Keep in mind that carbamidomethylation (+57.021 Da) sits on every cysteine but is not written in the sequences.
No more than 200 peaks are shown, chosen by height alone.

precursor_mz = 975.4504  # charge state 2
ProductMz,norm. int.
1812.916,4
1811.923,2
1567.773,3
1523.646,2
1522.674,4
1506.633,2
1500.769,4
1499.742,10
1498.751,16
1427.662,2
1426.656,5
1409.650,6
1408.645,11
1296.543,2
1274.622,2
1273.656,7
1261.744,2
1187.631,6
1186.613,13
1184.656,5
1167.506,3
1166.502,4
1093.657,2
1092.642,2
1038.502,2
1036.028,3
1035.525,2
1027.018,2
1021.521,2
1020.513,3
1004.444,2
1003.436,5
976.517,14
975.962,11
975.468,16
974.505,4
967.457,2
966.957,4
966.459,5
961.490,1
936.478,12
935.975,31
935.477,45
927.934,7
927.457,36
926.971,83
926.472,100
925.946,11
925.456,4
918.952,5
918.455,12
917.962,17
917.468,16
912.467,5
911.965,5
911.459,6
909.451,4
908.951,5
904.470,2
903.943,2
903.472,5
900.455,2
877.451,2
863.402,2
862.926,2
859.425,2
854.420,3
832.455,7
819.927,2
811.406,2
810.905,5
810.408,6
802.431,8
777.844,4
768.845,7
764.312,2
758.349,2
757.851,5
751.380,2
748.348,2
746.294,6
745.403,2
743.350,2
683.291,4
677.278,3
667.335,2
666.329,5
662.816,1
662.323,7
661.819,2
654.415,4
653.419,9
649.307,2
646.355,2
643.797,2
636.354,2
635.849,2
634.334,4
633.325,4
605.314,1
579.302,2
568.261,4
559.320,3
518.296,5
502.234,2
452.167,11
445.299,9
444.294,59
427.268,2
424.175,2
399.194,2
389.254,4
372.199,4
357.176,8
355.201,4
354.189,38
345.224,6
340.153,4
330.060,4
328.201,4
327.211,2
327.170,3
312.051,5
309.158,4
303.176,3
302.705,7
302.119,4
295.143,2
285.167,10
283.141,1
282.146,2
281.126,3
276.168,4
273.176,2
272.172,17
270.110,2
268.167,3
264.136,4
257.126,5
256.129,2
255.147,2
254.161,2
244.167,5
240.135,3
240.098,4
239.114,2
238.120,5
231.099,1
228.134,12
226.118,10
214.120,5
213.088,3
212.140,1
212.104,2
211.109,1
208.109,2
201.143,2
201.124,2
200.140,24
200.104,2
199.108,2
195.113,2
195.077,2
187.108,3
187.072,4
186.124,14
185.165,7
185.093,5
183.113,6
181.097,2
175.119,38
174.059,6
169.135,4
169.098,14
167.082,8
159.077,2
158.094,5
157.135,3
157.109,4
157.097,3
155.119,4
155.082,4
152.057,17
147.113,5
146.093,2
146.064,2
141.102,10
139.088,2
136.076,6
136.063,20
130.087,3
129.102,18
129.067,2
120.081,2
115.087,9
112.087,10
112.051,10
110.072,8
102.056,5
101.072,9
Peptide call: GARS[Phospho]PQSPQESVSDVGLR [very likely]
Molecular formula: C76H129N26O32P; Bond coverage: 12 of 17; Measured neutral mass: 1948.886 Da
Peak annotations:
101.07	a2+
102.06	Imm-E
112.09	Imm-R-NH3
129.07	b2+
157.11	y1-H2O+
158.09	y1-NH3+
175.12	y1+
285.17	b3+
328.20	y3-NH3+
345.22	y3+
354.19	b4-H3PO4+
427.27	y4-NH3+
444.29	y4+
445.30	y4+ isotope
452.17	b4+
559.32	y5+
579.30	b6-H3PO4+
646.36	y6+
666.33	b7-H3PO4+
667.34	b7-H3PO4+ isotope
677.28	b6+
746.29	b7-H2O+
764.31	b7+
832.46	y8+
926.47	parent-H3PO4++
926.97	parent-H3PO4++ isotope
961.49	y9+
966.46	parent-H2O++
966.96	parent-H2O++ isotope
967.46	parent-H2O++ 2nd isotope
1186.61	y11+
1408.65	b14-H3PO4+
1409.65	b14-H3PO4+ isotope
1498.75	y14+
1499.74	y14+ isotope
1506.63	b14+
1567.77	y15-H3PO4+

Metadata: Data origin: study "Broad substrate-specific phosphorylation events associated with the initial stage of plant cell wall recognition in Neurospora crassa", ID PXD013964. Sampled organism(s): Neurospora crassa. Sample conditions: strain: FGSC 2489; genotype: wild type; medium: Vogel's salts, pre-grown on 2% sucrose; treatment: D-xylose; dose: 2 mM; time: 2 minute; extract: IMAC phosphopeptide enrichment. Proteolysis: trypsin. MS/MS acquired on Q Exactive.